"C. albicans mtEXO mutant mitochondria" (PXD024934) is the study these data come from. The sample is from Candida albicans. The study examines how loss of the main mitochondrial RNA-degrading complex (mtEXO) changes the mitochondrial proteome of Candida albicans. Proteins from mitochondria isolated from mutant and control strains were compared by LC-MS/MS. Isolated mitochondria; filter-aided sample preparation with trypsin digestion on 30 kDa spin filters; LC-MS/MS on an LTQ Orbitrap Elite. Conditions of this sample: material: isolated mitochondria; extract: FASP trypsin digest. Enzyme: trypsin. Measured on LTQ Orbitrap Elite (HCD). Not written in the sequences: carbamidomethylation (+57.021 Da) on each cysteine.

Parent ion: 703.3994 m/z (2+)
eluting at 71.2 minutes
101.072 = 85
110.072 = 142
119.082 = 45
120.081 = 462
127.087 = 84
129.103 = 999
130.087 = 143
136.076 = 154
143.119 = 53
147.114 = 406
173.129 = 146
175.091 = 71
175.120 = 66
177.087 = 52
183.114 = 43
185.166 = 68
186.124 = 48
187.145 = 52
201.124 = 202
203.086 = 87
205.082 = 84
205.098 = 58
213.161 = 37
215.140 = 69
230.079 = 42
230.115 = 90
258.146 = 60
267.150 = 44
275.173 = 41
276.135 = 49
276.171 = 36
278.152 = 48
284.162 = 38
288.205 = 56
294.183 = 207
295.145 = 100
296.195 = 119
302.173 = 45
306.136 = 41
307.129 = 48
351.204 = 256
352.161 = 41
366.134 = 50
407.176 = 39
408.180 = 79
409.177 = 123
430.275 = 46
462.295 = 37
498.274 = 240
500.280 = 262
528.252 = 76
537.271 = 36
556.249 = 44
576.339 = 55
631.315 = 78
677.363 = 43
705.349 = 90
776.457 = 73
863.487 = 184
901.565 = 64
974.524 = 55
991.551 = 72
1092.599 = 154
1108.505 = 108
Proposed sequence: ISITQSSINTTIK [99%]
Modifications: none
Chemical formula: C60H108N16O22
Calculated monoisotopic mass: 1404.7824 Da
Error: +1.3 ppm
Cleavages seen: 8 of 12
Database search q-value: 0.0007
Species: Candida albicans
Residues the ladder does not order: I1-S2, S7-I8, T10-I12
Fragment annotation:
101.072 = 85 <immonium Q>
110.072 = 142 <unknown>
119.082 = 45 <unknown>
120.081 = 462 <unknown>
127.087 = 84 <unknown>
129.103 = 999 <y1-H2O>
130.087 = 143 <y1-NH3>
136.076 = 154 <unknown>
143.119 = 53 <unknown>
147.114 = 406 <y1>
173.129 = 146 <a2>
175.091 = 71 <unknown>
175.120 = 66 <unknown>
177.087 = 52 <unknown>
183.114 = 43 <b2-H2O>
185.166 = 68 <unknown>
186.124 = 48 <unknown>
187.145 = 52 <unknown>
201.124 = 202 <b2>
203.086 = 87 <unknown>
205.082 = 84 <unknown>
205.098 = 58 <unknown>
213.161 = 37 <unknown>
215.140 = 69 <unknown>
230.079 = 42 <unknown>
230.115 = 90 <unknown>
258.146 = 60 <unknown>
267.150 = 44 <unknown>
275.173 = 41 <unknown>
276.135 = 49 <unknown>
276.171 = 36 <unknown>
278.152 = 48 <unknown>
284.162 = 38 <SIT-H2O internal>
288.205 = 56 <unknown>
294.183 = 207 <unknown>
295.145 = 100 <unknown>
296.195 = 119 <b3-H2O>
302.173 = 45 <SIT internal>
306.136 = 41 <unknown>
307.129 = 48 <unknown>
351.204 = 256 <unknown>
352.161 = 41 <unknown>
366.134 = 50 <unknown>
407.176 = 39 <unknown>
408.180 = 79 <unknown>
409.177 = 123 <unknown>
430.275 = 46 <unknown>
462.295 = 37 <y4>
498.274 = 240 <unknown>
500.280 = 262 <unknown>
528.252 = 76 <unknown>
537.271 = 36 <unknown>
556.249 = 44 <unknown>
576.339 = 55 <y5>
631.315 = 78 <unknown>
677.363 = 43 <unknown>
705.349 = 90 <unknown>
776.457 = 73 <y7>
863.487 = 184 <y8>
901.565 = 64 <unknown>
974.524 = 55 <y9-NH3>
991.551 = 72 <y9>
1092.599 = 154 <y10>
1108.505 = 108 <unknown>